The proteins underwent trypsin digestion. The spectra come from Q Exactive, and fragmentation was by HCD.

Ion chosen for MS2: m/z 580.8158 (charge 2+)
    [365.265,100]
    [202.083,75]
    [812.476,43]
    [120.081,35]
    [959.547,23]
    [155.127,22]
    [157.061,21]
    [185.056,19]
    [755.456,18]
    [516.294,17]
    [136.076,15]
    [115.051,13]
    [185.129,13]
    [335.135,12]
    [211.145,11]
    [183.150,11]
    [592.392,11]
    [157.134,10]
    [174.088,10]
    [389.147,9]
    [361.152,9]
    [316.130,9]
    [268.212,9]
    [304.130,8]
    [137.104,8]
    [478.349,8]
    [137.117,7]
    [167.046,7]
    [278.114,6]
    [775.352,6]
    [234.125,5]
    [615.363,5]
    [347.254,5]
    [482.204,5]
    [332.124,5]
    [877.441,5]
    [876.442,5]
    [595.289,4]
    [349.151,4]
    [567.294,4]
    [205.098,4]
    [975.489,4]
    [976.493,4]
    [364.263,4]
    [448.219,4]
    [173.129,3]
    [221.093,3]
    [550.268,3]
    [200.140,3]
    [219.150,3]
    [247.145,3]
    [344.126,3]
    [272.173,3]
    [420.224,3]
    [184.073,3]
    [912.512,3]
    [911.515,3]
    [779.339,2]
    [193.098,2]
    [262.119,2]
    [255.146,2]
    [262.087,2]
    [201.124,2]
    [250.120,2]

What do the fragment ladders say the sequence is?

A neutral mass of 1159.617 Da follows from the precursor at m/z 580.8158 with charge 2+.

y ions in order from the C-terminus, measured from water plus a proton (19.018):
y1 155.127: +136.109 = K(+8.01)
y2 268.212: +113.085 = L/I
y3 365.265: +97.053 = P
y4 478.349: +113.084 = L/I
y5 592.392: +114.043 = N
y6 755.456: +163.064 = Y
y7 812.476: +57.020 = G
y8 959.547: +147.071 = F
From the end of the y ladder to the whole peptide (MH+): 201.08 = a gap that could be N + S

b series, read from the N-terminus, starting from a proton (1.007):
b2 202.083: +201.076 = a gap that could be N + S
b3 349.151: +147.068 = F

Partial sequence: [gap 201.076]FGYNLPLK(+8.01). Mass does not tell L from I, so L stands for either.

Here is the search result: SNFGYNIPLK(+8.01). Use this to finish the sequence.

201.076 = SN (calculated 201.075)
Calculated mass 1159.612 Da; observed 1159.617 Da.

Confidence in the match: confident, 99%
Ion assignments:
ion	m/z
imm. F	120.081
imm. Y	136.076
y1-H2O	137.117
y1	155.127
a2	174.088
internal IP-CO	183.150
b2-H2O	184.073
b2-NH3	185.056
internal GY-CO	193.098
b2	202.083
internal FG	205.098
internal IP	211.145
internal GY	221.093
internal NF-CO	234.125
internal YN-CO	250.120
internal NF	262.119
y2	268.212
internal YN	278.114
b3-NH3	332.124
internal GYN	335.135
y3-H2O	347.254
b3	349.151
y3	365.265
b4-NH3	389.147
internal GYNI	448.219
y4	478.349
internal NFGY	482.204
y5	592.392
y6	755.456
b7-NH3	779.339
y7	812.476
y8	959.547